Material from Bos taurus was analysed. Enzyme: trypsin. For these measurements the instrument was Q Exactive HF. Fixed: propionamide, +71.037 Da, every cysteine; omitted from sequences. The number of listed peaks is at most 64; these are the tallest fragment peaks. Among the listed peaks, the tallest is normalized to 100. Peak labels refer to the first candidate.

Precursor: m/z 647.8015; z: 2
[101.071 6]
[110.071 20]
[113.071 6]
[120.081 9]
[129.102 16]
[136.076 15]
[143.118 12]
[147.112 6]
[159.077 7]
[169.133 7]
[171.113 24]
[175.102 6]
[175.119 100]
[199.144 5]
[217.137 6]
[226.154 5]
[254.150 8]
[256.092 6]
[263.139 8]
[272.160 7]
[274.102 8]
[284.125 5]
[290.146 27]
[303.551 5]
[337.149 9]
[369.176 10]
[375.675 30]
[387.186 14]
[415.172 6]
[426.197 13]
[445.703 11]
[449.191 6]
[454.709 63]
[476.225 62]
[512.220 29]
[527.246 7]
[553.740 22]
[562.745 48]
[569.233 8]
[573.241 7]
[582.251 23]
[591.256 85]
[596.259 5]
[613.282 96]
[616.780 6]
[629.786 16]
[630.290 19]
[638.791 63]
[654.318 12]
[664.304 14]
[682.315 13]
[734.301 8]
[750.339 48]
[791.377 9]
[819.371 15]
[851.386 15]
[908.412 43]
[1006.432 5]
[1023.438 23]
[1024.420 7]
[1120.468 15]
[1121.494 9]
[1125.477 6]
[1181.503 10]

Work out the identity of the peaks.
110.071 imm(H)
143.118 a2
159.077 int. GT
171.113 b2
175.119 y1
254.150 b3-H2O
256.092 int. GTD-H2O
272.160 b3
274.102 int. GTD
290.146 y2
369.176 b4-H2O
375.675 y5²⁺
387.186 b4
426.197 y6²⁺
445.703 y7-H2O²⁺
454.709 y7²⁺
476.225 y3
512.220 y8²⁺
527.246 b6-H2O
553.740 y9-H2O²⁺
562.745 y9²⁺
582.251 y10-H2O²⁺
591.256 y10²⁺
596.259 y4-NH3
613.282 y4
638.791 prec-H2O²⁺
654.318 a7
664.304 b7-H2O
682.315 b7
750.339 y5
791.377 a8
819.371 b8
851.386 y6
908.412 y7
1023.438 y8
1120.468 b10
1181.503 y10

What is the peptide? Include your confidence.
LGTDGTHHWDR
Confidence in the match: 99%

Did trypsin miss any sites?
Missed cleavages: none.

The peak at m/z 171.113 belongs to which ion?
The peak at m/z 171.113 comes from b2, that is, the first 2 residues (LG), charge 1+.

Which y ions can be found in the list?
y1, y2, y3, y4, y5, y6, y7, y8, y9 and y10.

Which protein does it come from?
Dihydropyrimidinase (DPYS, E1BFN6), residues 314 to 324.